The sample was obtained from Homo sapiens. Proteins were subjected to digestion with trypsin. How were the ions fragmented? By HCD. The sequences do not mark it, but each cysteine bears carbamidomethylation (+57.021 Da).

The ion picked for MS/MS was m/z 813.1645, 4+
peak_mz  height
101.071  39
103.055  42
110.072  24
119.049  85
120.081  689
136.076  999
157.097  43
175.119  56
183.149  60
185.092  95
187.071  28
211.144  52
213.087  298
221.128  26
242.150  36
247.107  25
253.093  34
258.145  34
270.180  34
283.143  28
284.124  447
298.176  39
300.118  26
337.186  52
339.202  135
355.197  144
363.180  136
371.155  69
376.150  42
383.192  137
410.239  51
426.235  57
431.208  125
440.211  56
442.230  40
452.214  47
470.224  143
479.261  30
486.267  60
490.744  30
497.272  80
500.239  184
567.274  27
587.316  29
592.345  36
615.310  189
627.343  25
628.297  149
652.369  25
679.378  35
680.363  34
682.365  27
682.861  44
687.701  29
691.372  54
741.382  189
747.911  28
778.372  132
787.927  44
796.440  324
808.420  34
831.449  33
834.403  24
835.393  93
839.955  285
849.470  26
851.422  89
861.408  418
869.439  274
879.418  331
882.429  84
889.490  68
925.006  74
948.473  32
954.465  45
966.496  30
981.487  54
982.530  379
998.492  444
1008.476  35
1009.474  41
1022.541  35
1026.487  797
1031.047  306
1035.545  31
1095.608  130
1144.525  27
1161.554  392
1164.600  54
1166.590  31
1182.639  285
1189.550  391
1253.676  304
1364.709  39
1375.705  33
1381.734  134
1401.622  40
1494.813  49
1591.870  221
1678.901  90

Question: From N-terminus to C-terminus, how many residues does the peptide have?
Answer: The peptide has 28 residues.

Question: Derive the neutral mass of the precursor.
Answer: 3248.629 Da. Working: subtract the proton mass 1.00728 from the m/z, then multiply by 4.

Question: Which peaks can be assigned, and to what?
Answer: 175.119 = y(1), 363.180 = y(3), 500.239 = y(4), 628.297 = y(5), 741.382 = y(6), 869.439 = y(7), 982.530 = y(8), 1095.608 = y(9), 1182.639 = y(10), 1253.676 = y(11), 627.343 = y(11)(2+), 1381.734 = y(12), 691.372 = y(12)(2+), 1494.813 = y(13), 747.911 = y(13)(2+), 1591.870 = y(14), 796.440 = y(14)(2+), 1678.901 = y(15), 839.955 = y(15)(2+), 889.490 = y(16)(2+), 925.006 = y(17)(2+), 1031.047 = y(19)(2+), 687.701 = y(19)(3+), 486.267 = b(4), 615.310 = b(5), 778.372 = b(6), 879.418 = b(7), 440.211 = b(7)(2+), 1026.487 = b(8), 1189.550 = b(9), 1401.622 = b(11), 1375.705 = b(24)(2+), 1364.709 = y(12)-NH3, 682.365 = y(12)-H2O(2+), 682.861 = y(12)-NH3(2+), 787.927 = y(14)-NH3(2+), 831.449 = y(15)-NH3(2+), 1022.541 = y(19)-NH3(2+), 861.408 = b(7)-H2O, 431.208 = b(7)-H2O(2+), 1008.476 = b(8)-H2O, 587.316 = a(5), 851.422 = a(7), 998.492 = a(8), 1161.554 = a(9), 157.097 = int. SP-CO, 183.149 = int. PL-CO, 185.092 = int. SP, 187.071 = int. DA, 211.144 = int. PL, 213.087 = int. PD, 242.150 = int. LQ, 258.145 = int. AVS, 284.124 = int. PDA, 298.176 = int. SPL, 339.202 = int. PLQ, 355.197 = int. AVSP, 376.150 = int. YPD, 383.192 = int. PDAV, 410.239 = int. PLQA, 426.235 = int. SPLQ, 470.224 = int. PDAVS, 497.272 = int. PLQAS, 567.274 = int. PDAVSP, 101.071 = immonium Q, 110.072 = immonium H, 120.081 = immonium F, 136.076 = immonium Y, 1009.474 = b(8)-H2O 13C

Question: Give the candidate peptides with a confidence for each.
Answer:
#1 RLSEEYTFYPDAVSPLQASILQLQHGMR | almost certain